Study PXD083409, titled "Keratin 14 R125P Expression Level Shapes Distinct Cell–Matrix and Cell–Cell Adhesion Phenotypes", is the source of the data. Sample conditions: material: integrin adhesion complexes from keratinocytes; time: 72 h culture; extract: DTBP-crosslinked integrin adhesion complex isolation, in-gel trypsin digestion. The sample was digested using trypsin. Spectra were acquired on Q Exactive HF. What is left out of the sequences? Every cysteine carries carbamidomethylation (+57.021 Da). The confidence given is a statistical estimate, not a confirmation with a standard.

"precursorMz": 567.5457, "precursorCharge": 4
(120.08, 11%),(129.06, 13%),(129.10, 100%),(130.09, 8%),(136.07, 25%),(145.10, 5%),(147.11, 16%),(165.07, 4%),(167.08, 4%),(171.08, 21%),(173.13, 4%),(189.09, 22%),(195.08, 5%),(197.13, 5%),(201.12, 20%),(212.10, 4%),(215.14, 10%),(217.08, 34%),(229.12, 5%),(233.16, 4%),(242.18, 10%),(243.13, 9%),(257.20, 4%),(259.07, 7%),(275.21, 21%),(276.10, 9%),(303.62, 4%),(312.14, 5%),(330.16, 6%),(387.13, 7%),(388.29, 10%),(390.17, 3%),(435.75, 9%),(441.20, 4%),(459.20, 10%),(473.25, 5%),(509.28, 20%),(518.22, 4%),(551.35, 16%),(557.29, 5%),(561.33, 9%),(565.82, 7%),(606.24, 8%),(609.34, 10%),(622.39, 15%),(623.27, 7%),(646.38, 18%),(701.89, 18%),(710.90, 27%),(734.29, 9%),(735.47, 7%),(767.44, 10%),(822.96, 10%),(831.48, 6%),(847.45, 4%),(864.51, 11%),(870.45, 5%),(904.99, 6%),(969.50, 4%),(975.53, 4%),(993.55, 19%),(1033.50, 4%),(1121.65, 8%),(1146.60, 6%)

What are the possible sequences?
TDLEMQIESLNEELAYLKK (confidence 90%)

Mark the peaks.
| m/z | ion |
|---|---|
| 129.10 | y_1-H2O |
| 130.09 | y_1-NH3 |
| 136.07 | imm. Y |
| 147.11 | y_1 |
| 189.09 | a_2 |
| 217.08 | b_2 |
| 257.20 | y_2-H2O |
| 275.21 | y_2 |
| 330.16 | b_3 |
| 388.29 | y_3 |
| 441.20 | b_4-H2O |
| 459.20 | b_4 |
| 551.35 | y_4 |
| 622.39 | y_5 |
| 735.47 | y_6 |
| 864.51 | y_7 |
| 993.55 | y_8 |

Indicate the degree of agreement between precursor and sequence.
The m/z calculates to 567.5423, so the error is +5.9 ppm.

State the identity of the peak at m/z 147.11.
What appears at m/z 147.11 is y_1, namely the last residue (K), charge 1+.

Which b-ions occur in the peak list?
b2, b3 and b4.

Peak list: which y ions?
y1, y2, y3, y4, y5, y6, y7 and y8.